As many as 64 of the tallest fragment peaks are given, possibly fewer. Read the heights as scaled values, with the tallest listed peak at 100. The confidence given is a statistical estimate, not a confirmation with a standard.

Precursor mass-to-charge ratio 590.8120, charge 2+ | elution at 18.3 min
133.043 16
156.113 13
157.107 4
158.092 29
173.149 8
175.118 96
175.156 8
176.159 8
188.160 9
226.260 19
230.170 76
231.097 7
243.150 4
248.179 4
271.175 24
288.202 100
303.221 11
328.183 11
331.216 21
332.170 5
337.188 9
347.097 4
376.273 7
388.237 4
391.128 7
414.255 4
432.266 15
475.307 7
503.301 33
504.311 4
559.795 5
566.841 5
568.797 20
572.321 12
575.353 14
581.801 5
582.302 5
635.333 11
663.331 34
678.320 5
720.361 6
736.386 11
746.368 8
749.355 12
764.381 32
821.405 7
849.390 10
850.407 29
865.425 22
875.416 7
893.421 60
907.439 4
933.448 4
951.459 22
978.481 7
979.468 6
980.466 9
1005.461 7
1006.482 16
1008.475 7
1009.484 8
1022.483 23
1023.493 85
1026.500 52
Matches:
1. (+229.16)-TTAC(+57.02)TELR, probability 0.99
Mods: a TMT 6/10/11-plex tag on the N-terminus and carbamidomethylation on C4 | Chemical formula: C45[13C]4H86N13[15N]O17S | Monoisotopic mass: 1179.6121 Da | Mass error: -2.2 ppm | Matched intensity: 61% | Bonds covered: 7 of 7 | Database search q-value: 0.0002 | Species: Homo sapiens | Precursor neutral mass: 1179.609 Da
Assigned peaks:
| m/z | ion |
|---|---|
| 133.043 | immonium C(cam) |
| 157.107 | y1-18 |
| 158.092 | y1-17 |
| 175.118 | y1 |
| 230.170 | cleaved tag |
| 231.097 | int. TE |
| 271.175 | y2-17 |
| 288.202 | y2 |
| 303.221 | a1 |
| 331.216 | b1 |
| 391.128 | int. C(+57.02)TE |
| 414.255 | b2-18 |
| 432.266 | b2 |
| 475.307 | a3 |
| 503.301 | b3 |
| 581.801 | precursor-18(2+) |
| 582.302 | precursor-17(2+) |
| 635.333 | a4 |
| 663.331 | b4 |
| 678.320 | y5 |
| 736.386 | a5 |
| 746.368 | b5-18 |
| 749.355 | y6 |
| 764.381 | b5 |
| 850.407 | y7 |
| 865.425 | a6 |
| 875.416 | b6-18 |
| 893.421 | b6 |

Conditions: This one is from Homo sapiens. The sample: strain: SaOS-2; material: osteosarcoma cells; tmt mix: MST4 overexpression and empty vector control, three replicates each. Digestion of the proteins employed trypsin. Data were collected with HCD fragmentation on Orbitrap Fusion.